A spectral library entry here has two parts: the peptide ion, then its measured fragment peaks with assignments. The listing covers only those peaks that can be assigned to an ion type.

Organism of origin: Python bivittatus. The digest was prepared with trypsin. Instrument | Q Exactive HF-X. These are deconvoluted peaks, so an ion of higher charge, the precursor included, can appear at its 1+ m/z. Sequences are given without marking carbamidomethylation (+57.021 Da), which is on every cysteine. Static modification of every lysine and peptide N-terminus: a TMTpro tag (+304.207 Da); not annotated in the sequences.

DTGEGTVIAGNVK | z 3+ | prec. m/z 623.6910
157.1337/3 "IA-CO internal"
172.0719/3 "GN internal"
185.1287/4 "IA internal"
185.1649/3 "VI-CO internal"
187.0715/3 "GE internal"
213.1599/2 "VI internal"
243.1092/4 "AGN internal"
305.2147/8 "tag ion"
342.1779/3 "AGNV internal"
420.2419/10 "b(1)+"
451.3205/69 "y(1)+"
521.2895/8 "b(2)+"
550.3893/18 "y(2)+"
560.3002/2 "b(3)-H2O+"
578.3114/14 "b(3)+"
647.4055/2 "y(3)-NH3+"
664.4318/11 "y(3)+"
679.3588/2 "a(4)+"
689.3438/3 "b(4)-H2O+"
704.4269/10 "y(4)-NH3+"
707.3535/31 "b(4)+"
721.4536/39 "y(4)+"
746.3650/2 "b(5)-H2O+"
764.3749/26 "b(5)+"
775.4644/9 "y(5)-NH3+"
792.4906/23 "y(5)+"
837.4286/11 "a(6)+"
847.4122/100 "b(6)-H2O+"
865.4229/63 "b(6)+"
905.5744/3 "y(6)+"
936.4970/8 "a(7)+"
946.4810/24 "b(7)-H2O+"
964.4918/47 "b(7)+"
1077.5767/7 "b(8)+"
Posterior probability: 99%

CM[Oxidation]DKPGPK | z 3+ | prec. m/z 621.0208
305.2143/29 "tag ion"
437.2497/6 "a(1)+"
451.3197/8 "y(1)+"
465.2450/13 "b(1)+"
530.3625/10 "y(2)-H2O+"
548.3724/32 "y(2)+"
605.3940/21 "y(3)+"
663.3089/46 "b(3)-CH4SO+"
702.4467/100 "y(4)+"
727.3076/20 "b(3)+"
1095.6096/30 "b(4)-CH4SO+"
1134.7483/54 "y(5)+"
1159.6082/15 "b(4)+"
1249.6852/10 "b(6)-CH4SO+"
1249.7754/6 "y(6)+"
1332.8123/7 "y(7)-CH4SO+"
1861.0483/50 "precursor+"
Posterior probability: 99%

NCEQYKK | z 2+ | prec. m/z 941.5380
305.2143/5 "tag ion"
419.2573/4 "b(1)+"
451.3198/7 "y(1)+"
579.2883/1 "b(2)+"
680.3357/1 "a(3)+"
708.3307/4 "b(3)+"
808.3932/1 "a(4)+"
836.3892/5 "b(4)+"
883.6219/5 "y(2)+"
932.5329/2 "precursor-H2O++"
971.4583/1 "a(5)+"
999.4525/4 "b(5)+"
1046.6853/5 "y(3)+"
1174.7441/3 "y(4)+"
1303.7850/1 "y(5)+"
1403.7607/1 "a(6)+"
1431.7542/7 "b(6)+"
1463.8179/3 "y(6)+"
1882.0665/100 "precursor+"
Posterior probability: 99%

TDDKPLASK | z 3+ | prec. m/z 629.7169
305.2144/20 "tag ion"
406.2621/7 "b(1)+"
451.3200/12 "y(1)+"
521.2892/18 "b(2)+"
538.3519/24 "y(2)+"
609.3893/22 "y(3)+"
636.3160/42 "b(3)+"
722.4728/6 "y(4)+"
801.5161/3 "y(5)-H2O+"
819.5261/47 "y(5)+"
1068.6172/20 "b(4)+"
1250.7594/7 "a(6)+"
1251.8281/31 "y(6)+"
1278.7535/12 "b(6)+"
1321.7931/4 "a(7)+"
1349.7900/10 "b(7)+"
1366.8549/9 "y(7)+"
1436.8240/3 "b(8)+"
1481.8804/5 "y(8)+"
1887.1355/100 "precursor+"
Posterior probability: 99%